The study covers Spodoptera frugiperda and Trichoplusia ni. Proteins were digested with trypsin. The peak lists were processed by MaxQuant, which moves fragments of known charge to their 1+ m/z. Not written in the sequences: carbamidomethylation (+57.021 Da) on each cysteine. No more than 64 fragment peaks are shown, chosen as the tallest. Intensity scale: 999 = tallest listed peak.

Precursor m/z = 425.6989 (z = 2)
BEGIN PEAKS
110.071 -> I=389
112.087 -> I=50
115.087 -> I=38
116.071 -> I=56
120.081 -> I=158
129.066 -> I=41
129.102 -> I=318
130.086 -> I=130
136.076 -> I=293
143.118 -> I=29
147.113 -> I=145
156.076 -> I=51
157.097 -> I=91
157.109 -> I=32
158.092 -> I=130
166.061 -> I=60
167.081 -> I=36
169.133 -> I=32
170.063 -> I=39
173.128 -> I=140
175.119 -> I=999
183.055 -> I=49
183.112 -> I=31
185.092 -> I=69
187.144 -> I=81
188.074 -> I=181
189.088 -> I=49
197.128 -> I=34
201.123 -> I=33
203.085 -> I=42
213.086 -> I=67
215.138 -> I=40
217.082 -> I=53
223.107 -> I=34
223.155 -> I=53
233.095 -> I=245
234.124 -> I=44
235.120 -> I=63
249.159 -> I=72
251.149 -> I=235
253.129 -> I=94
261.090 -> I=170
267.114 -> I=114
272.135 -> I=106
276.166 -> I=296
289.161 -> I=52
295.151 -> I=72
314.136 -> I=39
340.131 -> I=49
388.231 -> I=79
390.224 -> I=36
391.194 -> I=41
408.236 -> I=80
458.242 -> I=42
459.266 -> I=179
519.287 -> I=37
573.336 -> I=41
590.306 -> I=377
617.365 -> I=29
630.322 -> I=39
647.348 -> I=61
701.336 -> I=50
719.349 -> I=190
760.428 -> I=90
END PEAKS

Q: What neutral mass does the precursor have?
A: With 1.00728 as the proton mass, (m/z − 1.00728) × 2 = 849.383 Da.

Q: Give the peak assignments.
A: 175.119 y1 +R, 289.161 y2 +N, 388.231 y3 +V, 459.266 y4 +A, 590.306 y5 +M, 719.349 y6 +E, 261.090 b2 +ME, 157.109 y1-18, 158.092 y1-17, 272.135 y2-17, 701.336 y6-18, 233.095 a2, 112.087 imm R-17

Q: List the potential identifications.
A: MEMAVNR (0.99)

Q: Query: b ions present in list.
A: b2.

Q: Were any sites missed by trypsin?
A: Zero.

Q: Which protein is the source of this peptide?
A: Patronin-like isoform X1 (LOC118273629, A0A9R0DSF2, Spodoptera frugiperda), residues 686 to 692; number of other genes with the same peptide: 1.